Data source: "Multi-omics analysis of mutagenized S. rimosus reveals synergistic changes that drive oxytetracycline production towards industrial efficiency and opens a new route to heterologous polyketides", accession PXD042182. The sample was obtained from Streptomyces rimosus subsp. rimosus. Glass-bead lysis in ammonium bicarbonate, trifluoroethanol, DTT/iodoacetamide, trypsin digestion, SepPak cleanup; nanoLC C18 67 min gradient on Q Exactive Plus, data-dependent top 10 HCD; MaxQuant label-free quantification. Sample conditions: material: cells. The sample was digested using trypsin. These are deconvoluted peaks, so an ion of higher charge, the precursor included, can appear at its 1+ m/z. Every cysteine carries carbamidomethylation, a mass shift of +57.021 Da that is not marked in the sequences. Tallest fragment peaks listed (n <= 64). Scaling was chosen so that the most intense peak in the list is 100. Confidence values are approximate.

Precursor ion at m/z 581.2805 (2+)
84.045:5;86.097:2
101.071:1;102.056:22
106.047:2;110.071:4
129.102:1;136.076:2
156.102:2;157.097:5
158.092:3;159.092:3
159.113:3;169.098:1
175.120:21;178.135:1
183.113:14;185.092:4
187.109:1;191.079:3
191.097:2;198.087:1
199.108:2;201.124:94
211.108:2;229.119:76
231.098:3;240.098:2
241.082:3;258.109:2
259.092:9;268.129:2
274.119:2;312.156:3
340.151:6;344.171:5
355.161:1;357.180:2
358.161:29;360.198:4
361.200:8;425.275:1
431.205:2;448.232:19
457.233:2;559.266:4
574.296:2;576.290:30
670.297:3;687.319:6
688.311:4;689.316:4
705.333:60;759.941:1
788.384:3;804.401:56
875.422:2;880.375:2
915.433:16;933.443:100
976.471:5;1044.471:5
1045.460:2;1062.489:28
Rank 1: VEEVEQSWR (99%)
Intensity explained: 88% | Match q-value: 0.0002 | Taxon: Streptomyces rimosus | Measured neutral mass: 1160.546 Da | Order taken from the database: none
Fragment matches:
175.120  y1
361.200  y2
448.232  y3
576.290  y4
705.333  y5
804.401  y6
933.443  y7
1062.489  y8
229.119  b2
358.161  b3
457.233  b4
158.092  y1-NH3
344.171  y2-NH3
431.205  y3-NH3
559.266  y4-NH3
687.319  y5-H2O
688.311  y5-NH3
915.433  y7-H2O
1044.471  y8-H2O
1045.460  y8-NH3
211.108  b2-H2O
340.151  b3-H2O
201.124  a2
231.098  internal EE-CO
240.098  internal EQ-H2O
241.082  internal EE-H2O
258.109  internal EQ
259.092  internal EE
274.119  internal SW
357.180  internal VEQ
84.045  immonium E-H2O
101.071  immonium Q
102.056  immonium E
159.092  immonium W